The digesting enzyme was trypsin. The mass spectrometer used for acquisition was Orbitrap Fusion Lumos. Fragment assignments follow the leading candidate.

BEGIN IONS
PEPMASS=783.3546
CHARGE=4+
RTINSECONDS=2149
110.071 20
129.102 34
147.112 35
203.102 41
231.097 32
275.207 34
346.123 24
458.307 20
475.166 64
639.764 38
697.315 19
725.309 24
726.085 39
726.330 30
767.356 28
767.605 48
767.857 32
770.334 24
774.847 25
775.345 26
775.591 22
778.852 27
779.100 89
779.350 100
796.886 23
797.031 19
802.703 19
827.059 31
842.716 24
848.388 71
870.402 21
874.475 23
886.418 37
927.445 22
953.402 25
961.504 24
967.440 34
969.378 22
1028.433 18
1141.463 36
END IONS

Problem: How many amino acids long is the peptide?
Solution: It has 27 residues.

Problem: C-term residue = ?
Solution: It is lysine (K).

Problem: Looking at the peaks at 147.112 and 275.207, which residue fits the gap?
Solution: They sit 128.095 apart, and that matches lysine (K) (residue mass 128.095).

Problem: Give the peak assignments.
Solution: 147.112 [y1], 275.207 [y2], 874.475 [y7], 961.504 [y8], 796.886 [y14^2+], 870.402 [y15^2+], 802.703 [y21^3+], 848.388 [y22^3+], 967.440 [y25^3+], 231.097 [b2], 346.123 [b3], 475.166 [b4], 725.309 [b6], 969.378 [b8], 1141.463 [b10], 639.764 [b11^2+], 1028.433 [b18^2+], 129.102 [y1-H2O], 203.102 [a2], 697.315 [a6], 767.356 [precursor-CH4SO^4+], 778.852 [precursor-H2O^4+], 779.100 [precursor-NH3^4+], 110.071 [immonium H], 767.605 [precursor-CH4SO^4+ isotope], 767.857 [precursor-CH4SO^4+ 2nd isotope], 779.350 [precursor-NH3^4+ isotope]

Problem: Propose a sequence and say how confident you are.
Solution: TEDEIHEDTAHLM[Oxidation]TTSNNNSNNKNEKK
Probability correct: 99%

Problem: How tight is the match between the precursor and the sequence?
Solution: The computed m/z is 783.3549; the error is therefore -0.4 ppm.